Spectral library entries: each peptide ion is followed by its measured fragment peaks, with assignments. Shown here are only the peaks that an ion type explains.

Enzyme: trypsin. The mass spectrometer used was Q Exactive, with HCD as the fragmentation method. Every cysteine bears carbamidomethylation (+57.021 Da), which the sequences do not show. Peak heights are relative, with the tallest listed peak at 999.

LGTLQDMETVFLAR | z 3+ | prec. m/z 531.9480
```text
- {120.081, 445} <imm. F>
- {143.118, 64} <a(2)+>
- {157.133, 35} <internal-LA-CO>
- {171.112, 68} <b(2)+>
- {173.128, 117} <internal-TV-CO>
- {175.119, 226} <y(1)+>
- {183.112, 49} <internal-TV-H2O>
- {185.128, 35} <internal-LA>
- {187.144, 53} <internal-TL-CO>
- {197.128, 48} <internal-TL-H2O>
- {201.123, 75} <internal-TV>
- {215.138, 37} <internal-TL>
- {229.129, 37} <y(2)-NH3+>
- {242.149, 52} <internal-LQ>
- {244.093, 48} <internal-QD>
- {246.156, 145} <y(2)+>
- {253.657, 78} <y(4)++>
- {254.148, 52} <b(3)-H2O+>
- {272.160, 91} <b(3)+>
- {359.239, 247} <y(3)+>
- {367.235, 41} <b(4)-H2O+>
- {489.281, 58} <y(4)-NH3+>
- {506.308, 999} <y(4)+>
- {513.307, 51} <b(5)+>
- {605.376, 212} <y(5)+>
- {610.318, 62} <b(6)-H2O+>
- {628.329, 145} <b(6)+>
- {706.423, 288} <y(6)+>
- {741.365, 42} <b(7)-H2O+>
- {759.370, 49} <b(7)+>
- {817.451, 64} <y(7)-H2O+>
- {835.468, 109} <y(7)+>
- {870.399, 39} <b(8)-H2O+>
- {888.408, 42} <b(8)+>
- {948.490, 36} <y(8)-H2O+>
- {971.449, 133} <b(9)-H2O+>
- {1063.516, 38} <y(9)-H2O+>
```
Conf.: very high, 99%

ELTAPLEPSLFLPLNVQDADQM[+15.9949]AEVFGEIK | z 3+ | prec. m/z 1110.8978
```text
- {243.133, 203} <b(2)+>
- {260.196, 448} <y(2)+>
- {300.154, 131} <internal-AEV>
- {325.186, 648} <internal-PLN>
- {326.168, 422} <b(3)-H2O+>
- {340.186, 773} <internal-PLE>
- {344.181, 249} <b(3)+>
- {397.208, 471} <b(4)-H2O+>
- {415.219, 187} <b(4)+>
- {424.254, 287} <internal-PLNV>
- {445.244, 165} <internal-PSLF>
- {446.260, 788} <y(4)+>
- {494.261, 161} <b(5)-H2O+>
- {552.315, 221} <internal-PLNVQ>
- {558.327, 358} <internal-PSLFL>
- {593.328, 999} <y(5)+>
- {667.341, 288} <internal-PLNVQD>
- {692.396, 526} <y(6)+>
- {736.386, 689} <b(7)-H2O+>
- {754.397, 587} <b(7)+>
- {798.863, 130} <y(14)++>
- {821.440, 316} <y(7)+>
- {892.477, 501} <y(8)+>
- {1001.977, 163} <y(18)-NH3++>
- {1010.486, 778} <y(18)++>
- {1033.556, 132} <b(10)-H2O+>
- {1039.509, 362} <y(9)+>
- {1051.567, 224} <b(10)+>
- {1067.029, 215} <y(19)++>
- {1150.546, 218} <y(10)-NH3+>
- {1167.570, 323} <y(10)+>
- {1180.627, 182} <b(11)-H2O+>
- {1198.636, 375} <b(11)+>
- {1218.599, 135} <y(11)-CH4SO+>
- {1282.597, 539} <y(11)+>
- {1289.157, 322} <y(23)++>
- {1293.710, 371} <b(12)-H2O+>
- {1311.719, 577} <b(12)+>
- {1353.636, 462} <y(12)+>
- {1404.659, 235} <y(13)-CH4SO+>
- {1468.659, 686} <y(13)+>
- {1532.713, 149} <y(14)-CH4SO+>
- {1579.692, 315} <y(14)-NH3+>
- {1596.719, 604} <y(14)+>
- {1695.797, 187} <y(15)+>
- {1809.826, 166} <y(16)+>
- {2019.980, 409} <y(18)+>
```
Conf.: very high, 99%

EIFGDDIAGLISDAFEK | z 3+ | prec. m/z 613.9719
```text
- {129.102, 94} <y(1)-H2O+>
- {143.118, 155} <internal-GL-CO>
- {147.112, 78} <y(1)+>
- {171.112, 99} <internal-GL>
- {173.129, 83} <internal-IS-CO>
- {185.128, 91} <internal-IA>
- {201.123, 150} <internal-IS>
- {215.139, 264} <a(2)+>
- {219.112, 118} <internal-AF>
- {229.117, 104} <internal-DI>
- {242.150, 87} <internal-IAG>
- {243.133, 123} <b(2)+>
- {258.144, 99} <y(2)-H2O+>
- {274.102, 95} <internal-SDA>
- {276.156, 92} <y(2)+>
- {320.123, 89} <internal-FGD>
- {372.191, 110} <b(3)-H2O+>
- {423.225, 120} <y(3)+>
- {435.151, 263} <internal-FGDD>
- {494.261, 219} <y(4)+>
- {609.287, 207} <y(5)+>
- {659.266, 111} <b(6)-H2O+>
- {677.276, 150} <b(6)+>
- {696.318, 999} <y(6)+>
- {790.362, 155} <b(7)+>
- {809.403, 583} <y(7)+>
- {918.419, 129} <b(9)+>
- {922.490, 76} <y(8)+>
- {979.510, 307} <y(9)+>
- {1031.502, 88} <b(10)+>
- {1050.538, 197} <y(10)+>
```
Conf.: very high, 99%

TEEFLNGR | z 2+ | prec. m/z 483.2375
```text
- {74.061, 339} <a(1)+>
- {84.045, 93} <imm. E-H2O>
- {86.097, 496} <imm. L/I>
- {102.055, 94} <imm. E>
- {120.081, 133} <imm. F>
- {175.119, 207} <y(1)+>
- {203.102, 999} <a(2)+>
- {213.086, 69} <b(2)-H2O+>
- {231.097, 699} <b(2)+>
- {232.140, 87} <y(2)+>
- {342.129, 65} <b(3)-H2O+>
- {346.183, 269} <y(3)+>
- {360.139, 165} <b(3)+>
- {459.268, 345} <y(4)+>
- {474.235, 70} <precursor-H2O++>
- {606.336, 511} <y(5)+>
- {717.366, 71} <y(6)-H2O+>
- {735.377, 926} <y(6)+>
- {864.419, 47} <y(7)+>
```
Conf.: very high, 99%

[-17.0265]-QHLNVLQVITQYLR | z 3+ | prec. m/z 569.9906
```text
- {136.076, 41} <imm. Y>
- {175.119, 136} <y(1)+>
- {185.164, 52} <internal-VL-CO>
- {187.144, 24} <internal-IT-CO>
- {197.128, 32} <internal-IT-H2O>
- {200.138, 33} <internal-LN-CO>
- {213.160, 29} <internal-VL>
- {215.139, 51} <internal-IT>
- {221.103, 22} <a(2)+>
- {228.134, 29} <internal-LN>
- {230.113, 61} <internal-TQ>
- {242.150, 47} <internal-LQ>
- {249.098, 74} <b(2)+>
- {271.176, 23} <y(2)-NH3+>
- {288.203, 58} <y(2)+>
- {327.202, 29} <internal-LNV>
- {340.690, 45} <y(5)++>
- {344.692, 76} <b(6)++>
- {362.181, 71} <b(3)+>
- {393.177, 23} <internal-TQY>
- {397.234, 21} <y(6)++>
- {408.719, 49} <b(7)++>
- {434.239, 24} <y(3)-NH3+>
- {448.229, 33} <a(4)+>
- {451.266, 164} <y(3)+>
- {458.255, 43} <b(8)++>
- {476.224, 316} <b(4)+>
- {501.786, 31} <y(8)-H2O++>
- {547.298, 190} <a(5)+>
- {561.317, 27} <y(4)-H2O+>
- {575.292, 894} <b(5)+>
- {579.324, 228} <y(4)+>
- {660.383, 44} <a(6)+>
- {663.345, 34} <y(5)-NH3+>
- {680.371, 999} <y(5)+>
- {688.377, 316} <b(6)+>
- {775.439, 29} <y(6)-H2O+>
- {776.434, 33} <y(6)-NH3+>
- {788.435, 26} <a(7)+>
- {793.455, 550} <y(6)+>
- {799.414, 23} <b(7)-NH3+>
- {816.434, 449} <b(7)+>
- {892.523, 318} <y(7)+>
- {898.477, 22} <b(8)-NH3+>
- {915.502, 203} <b(8)+>
- {1003.557, 31} <y(8)-NH3+>
- {1020.581, 107} <y(8)+>
```
Conf.: very high, 99%

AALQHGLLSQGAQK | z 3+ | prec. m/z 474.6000
```text
- {101.072, 257} <imm. Q>
- {110.072, 710} <imm. H>
- {115.087, 982} <a(2)+>
- {129.102, 683} <y(1)-H2O+>
- {130.086, 332} <y(1)-NH3+>
- {143.081, 567} <b(2)+>
- {147.113, 629} <y(1)+>
- {258.144, 734} <y(2)-NH3+>
- {403.229, 615} <y(4)+>
- {514.264, 266} <y(5)-NH3+>
- {519.788, 698} <y(10)++>
- {578.308, 273} <b(6)+>
- {618.320, 999} <y(6)+>
- {640.357, 530} <y(12)++>
- {675.878, 347} <y(13)++>
- {676.382, 364} <y(13)++ isotope>
- {691.386, 465} <b(7)+>
- {731.403, 411} <y(7)+>
- {901.509, 432} <y(9)+>
```
Conf.: very high, 99%